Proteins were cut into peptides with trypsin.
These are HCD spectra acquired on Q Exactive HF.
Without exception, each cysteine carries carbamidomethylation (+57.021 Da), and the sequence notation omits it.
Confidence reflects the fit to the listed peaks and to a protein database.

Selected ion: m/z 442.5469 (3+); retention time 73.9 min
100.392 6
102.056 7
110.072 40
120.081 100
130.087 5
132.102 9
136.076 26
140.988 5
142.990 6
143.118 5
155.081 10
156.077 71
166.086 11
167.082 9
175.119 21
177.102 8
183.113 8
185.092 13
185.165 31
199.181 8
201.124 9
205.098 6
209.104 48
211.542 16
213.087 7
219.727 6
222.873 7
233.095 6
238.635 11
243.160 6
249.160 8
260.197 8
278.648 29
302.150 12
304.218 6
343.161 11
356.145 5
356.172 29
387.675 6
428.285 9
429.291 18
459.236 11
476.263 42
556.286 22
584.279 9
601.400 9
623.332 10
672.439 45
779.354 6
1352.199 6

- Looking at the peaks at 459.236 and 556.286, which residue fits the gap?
  The match is proline (P): gap 97.050, residue mass 97.053.

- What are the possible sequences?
  AHFLDADPGFVH, probability 99%

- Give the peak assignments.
  156.077  y(1) +H
459.236  y(4) +GFV
556.286  y(5) +P
278.648  y(5)++
209.104  b(2) +AH
356.172  b(3) +F
584.279  b(5) +LD
155.081  internal PG
177.102  internal GF-CO
185.092  internal DP-CO
205.098  internal GF
213.087  internal DP
302.150  internal PGF
110.072  immonium H
120.081  immonium F

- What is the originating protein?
  Platelet-activating factor acetylhydrolase IB subunit alpha1 (PAFAH1B3, Q15102), residues 169 to 180.

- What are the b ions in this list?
  b2, b3 and b5.

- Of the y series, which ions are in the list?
  y1, y4 and y5.